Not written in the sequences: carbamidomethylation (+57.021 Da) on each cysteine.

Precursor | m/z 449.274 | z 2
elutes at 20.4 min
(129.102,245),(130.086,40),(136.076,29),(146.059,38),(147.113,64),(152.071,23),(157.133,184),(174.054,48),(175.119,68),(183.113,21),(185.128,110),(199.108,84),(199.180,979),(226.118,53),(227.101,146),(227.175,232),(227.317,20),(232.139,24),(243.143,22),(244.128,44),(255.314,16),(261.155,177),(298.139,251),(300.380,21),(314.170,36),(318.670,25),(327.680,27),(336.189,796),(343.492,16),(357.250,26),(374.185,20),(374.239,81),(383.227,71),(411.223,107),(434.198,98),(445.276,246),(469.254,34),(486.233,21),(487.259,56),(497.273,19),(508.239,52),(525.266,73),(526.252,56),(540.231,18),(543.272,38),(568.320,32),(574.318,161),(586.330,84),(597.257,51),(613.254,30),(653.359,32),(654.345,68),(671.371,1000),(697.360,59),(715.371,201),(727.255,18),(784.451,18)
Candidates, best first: {"IIPEALNK": "almost certain"}
Explained intensity: 79%; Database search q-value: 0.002; Cleavage: one end was not made by the enzyme; Order not fixed by the main ion series: none
Identified fragments:
  147.113 y1 +K
  261.155 y2 +N
  374.239 y3 +L
  445.276 y4 +A
  574.318 y5 +E
  671.371 y6 +P
  336.189 y6^2+
  784.451 y7 +I
  227.175 b2 +II
  129.102 y1-H2O
  130.086 y1-NH3
  243.143 y2-H2O
  244.128 y2-NH3
  653.359 y6-H2O
  654.345 y6-NH3
  199.180 a2
  157.133 int. AL-CO
  185.128 int. AL
  199.108 int. PE-CO
  227.101 int. PE
  298.139 int. PEA
  314.170 int. EAL
  411.223 int. IPEA
  525.266 int. PEALN

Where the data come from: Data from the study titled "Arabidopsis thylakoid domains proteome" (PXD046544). This one is from Arabidopsis thaliana. Conditions of this sample: strain: Col-0; genotype: wild type; material: thylakoid grana fraction. The sample was digested using trypsin. MS instrument: Q Exactive | fragmentation: HCD.